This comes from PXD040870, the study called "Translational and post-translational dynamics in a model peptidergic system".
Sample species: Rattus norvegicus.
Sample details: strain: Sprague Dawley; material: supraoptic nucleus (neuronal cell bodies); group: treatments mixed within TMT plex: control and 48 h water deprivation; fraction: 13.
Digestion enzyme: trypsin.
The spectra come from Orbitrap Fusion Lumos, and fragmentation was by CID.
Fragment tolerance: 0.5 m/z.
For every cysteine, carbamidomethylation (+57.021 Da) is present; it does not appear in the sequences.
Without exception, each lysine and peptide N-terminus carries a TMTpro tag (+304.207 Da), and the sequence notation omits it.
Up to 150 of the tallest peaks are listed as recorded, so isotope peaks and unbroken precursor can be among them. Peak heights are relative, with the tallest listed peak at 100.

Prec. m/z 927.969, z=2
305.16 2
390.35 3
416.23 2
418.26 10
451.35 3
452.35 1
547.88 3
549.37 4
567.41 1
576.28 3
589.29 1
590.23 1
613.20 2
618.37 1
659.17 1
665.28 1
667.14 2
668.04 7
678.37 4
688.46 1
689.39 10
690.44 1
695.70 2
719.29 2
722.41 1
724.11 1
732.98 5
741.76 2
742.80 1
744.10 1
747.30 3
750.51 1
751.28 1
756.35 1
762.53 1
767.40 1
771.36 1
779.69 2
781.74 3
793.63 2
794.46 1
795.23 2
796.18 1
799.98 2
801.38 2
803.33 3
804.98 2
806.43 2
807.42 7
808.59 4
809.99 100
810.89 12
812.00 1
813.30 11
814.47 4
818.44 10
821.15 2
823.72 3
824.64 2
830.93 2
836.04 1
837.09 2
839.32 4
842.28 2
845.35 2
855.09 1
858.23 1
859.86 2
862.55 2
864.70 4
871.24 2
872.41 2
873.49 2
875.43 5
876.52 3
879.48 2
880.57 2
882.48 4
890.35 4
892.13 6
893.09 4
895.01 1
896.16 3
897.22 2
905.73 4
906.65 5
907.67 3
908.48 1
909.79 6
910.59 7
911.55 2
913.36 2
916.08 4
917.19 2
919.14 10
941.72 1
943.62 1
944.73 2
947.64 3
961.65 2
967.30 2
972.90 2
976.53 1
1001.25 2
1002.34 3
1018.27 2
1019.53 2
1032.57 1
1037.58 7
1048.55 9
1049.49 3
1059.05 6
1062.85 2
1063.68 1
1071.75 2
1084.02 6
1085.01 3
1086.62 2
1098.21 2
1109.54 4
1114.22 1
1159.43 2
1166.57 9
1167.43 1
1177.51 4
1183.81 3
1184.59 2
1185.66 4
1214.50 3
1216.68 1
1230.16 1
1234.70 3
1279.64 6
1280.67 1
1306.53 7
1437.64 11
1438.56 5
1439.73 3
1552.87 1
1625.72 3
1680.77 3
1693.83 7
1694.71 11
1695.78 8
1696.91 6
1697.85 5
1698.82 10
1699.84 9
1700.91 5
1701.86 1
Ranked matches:
* LMEETEELCLQR: 99%
Modified residues: only the fixed ones; Intensity explained: 23%; Cleavages seen: 8 of 11; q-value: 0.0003
Labelled peaks: 390.35 [a_1+], 418.26 [b_1+], 549.37 [b_2+], 576.28 [y_4+], 678.37 [b_3+], 689.39 [y_5+], 690.44 [y_5+ iso1], 807.42 [b_4+], 808.59 [b_4+ iso1], 818.44 [y_6+], 880.57 [a_5+], 919.14 [p-H2O++], 1037.58 [b_6+], 1048.55 [y_8+], 1049.49 [y_8+ iso1], 1166.57 [b_7+], 1167.43 [b_7+ iso1], 1177.51 [y_9+], 1279.64 [b_8+], 1280.67 [b_8+ iso1], 1306.53 [y_10+], 1437.64 [y_11+], 1438.56 [y_11+ iso1], 1680.77 [b_11+]